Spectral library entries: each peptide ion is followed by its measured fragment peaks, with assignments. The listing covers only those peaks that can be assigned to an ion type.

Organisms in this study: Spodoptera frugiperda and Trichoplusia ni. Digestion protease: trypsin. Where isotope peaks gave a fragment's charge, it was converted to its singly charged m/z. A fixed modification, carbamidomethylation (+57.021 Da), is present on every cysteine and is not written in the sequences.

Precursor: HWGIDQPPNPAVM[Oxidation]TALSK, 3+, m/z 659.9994
129.10 3 y1-H2O
130.09 2 y1-NH3
147.11 5 y1
159.09 2 immonium W
201.12 2 y4-NH3++
212.10 9 PN internal
234.14 6 y2
244.09 3 DQ internal
249.09 2 M[Oxidation]T internal
296.15 6 a2
309.16 17 PPN internal
324.14 12 b2
369.17 2 b6++
467.26 12 y9++
494.25 8 b4
587.28 3 PAVM[Oxidation]TA internal
609.28 21 b5
612.82 2 y12-NH3++
666.35 6 y6
709.34 7 a6
719.33 3 b6-H2O
720.31 8 b6-NH3
737.34 100 b6
765.42 8 y7
836.46 7 y8
869.51 21 y9-CH4SO
933.51 50 y9
1045.49 17 b9
1047.55 3 y10
1080.60 6 y11-CH4SO
1127.57 2 y11-NH3
1144.61 21 y11
1241.66 30 y12
Confidence: 99%

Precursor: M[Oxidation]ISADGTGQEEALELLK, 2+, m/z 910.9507
130.09 6 y1-NH3
233.13 100 a2
260.20 7 y2
261.13 42 b2
348.16 10 b3
502.33 9 y4
668.44 10 y6-H2O
944.52 8 y8
1129.60 16 y10
1287.69 25 y12
1402.71 40 y13
1560.78 43 y15
Confidence: 99%

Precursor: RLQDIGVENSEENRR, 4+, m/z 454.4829
129.10 10 GV-CO internal
157.10 2 GV internal
175.12 10 y1
270.19 4 b2
398.25 4 b3
496.25 4 b4-NH3
513.28 68 b4
586.77 4 y10-NH3++
626.37 3 b5
683.39 14 b6
904.43 17 y7
1015.45 12 y8-H2O
1033.47 21 y8
1132.53 8 y9
1189.56 100 y10
Confidence: 99%